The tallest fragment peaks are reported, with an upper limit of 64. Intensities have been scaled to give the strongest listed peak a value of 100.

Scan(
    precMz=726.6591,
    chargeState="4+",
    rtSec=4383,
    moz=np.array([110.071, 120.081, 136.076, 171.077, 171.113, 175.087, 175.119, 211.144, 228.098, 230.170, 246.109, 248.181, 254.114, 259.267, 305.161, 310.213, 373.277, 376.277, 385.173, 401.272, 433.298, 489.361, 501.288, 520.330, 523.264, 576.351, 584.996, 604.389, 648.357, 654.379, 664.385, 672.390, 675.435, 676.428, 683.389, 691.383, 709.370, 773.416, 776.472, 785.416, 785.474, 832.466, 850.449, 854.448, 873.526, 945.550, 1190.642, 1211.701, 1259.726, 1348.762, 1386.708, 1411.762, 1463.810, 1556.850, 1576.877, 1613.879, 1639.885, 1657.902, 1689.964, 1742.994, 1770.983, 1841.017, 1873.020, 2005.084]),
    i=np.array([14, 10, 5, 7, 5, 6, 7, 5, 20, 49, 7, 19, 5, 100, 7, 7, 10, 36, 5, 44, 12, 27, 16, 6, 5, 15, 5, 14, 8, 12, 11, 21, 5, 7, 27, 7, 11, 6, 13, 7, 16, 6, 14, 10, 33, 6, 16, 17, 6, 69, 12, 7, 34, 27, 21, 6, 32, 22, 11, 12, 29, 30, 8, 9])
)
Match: [TMT6plex]-GVN[Deamidated]FHLDK[TMT6plex]GETLAIVGESGSGK[TMT6plex]
Est. probability: 0.95
Other contenders: -
Formula: C120[13C]12H214N29[15N]3O40; Explained intensity: 29%; Backbone bonds with an ion: 11 of 21; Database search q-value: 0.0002; From protein: Oligopeptide transport ATP-binding protein OppD (oppD, P24136); Residues: 29-50; Observed mass: 2902.607 Da
Ions assigned: 230.170 tag ion, 376.277 y1, 1639.885 b11-H2O, 1770.983 b12, 1556.850 b10, 1657.902 b11, 501.288 b3, 850.449 y7, 110.071 immonium H, 433.298 y2, 1742.994 a12, 664.385 y5, 120.081 immonium F, 648.357 b4, 785.416 b5, 520.330 y3

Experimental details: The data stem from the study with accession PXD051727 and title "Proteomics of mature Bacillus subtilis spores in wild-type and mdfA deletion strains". Organism(s): Bacillus subtilis PY79. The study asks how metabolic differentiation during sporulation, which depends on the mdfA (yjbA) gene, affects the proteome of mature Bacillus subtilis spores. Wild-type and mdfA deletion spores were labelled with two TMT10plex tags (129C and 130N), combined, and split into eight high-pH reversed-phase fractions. Conditions of this sample: strain: PY79; material: mature spores; extract: high pH reversed-phase peptide fraction; fraction: 5. Cleaved with trypsin. Note that the instrument was Orbitrap Fusion.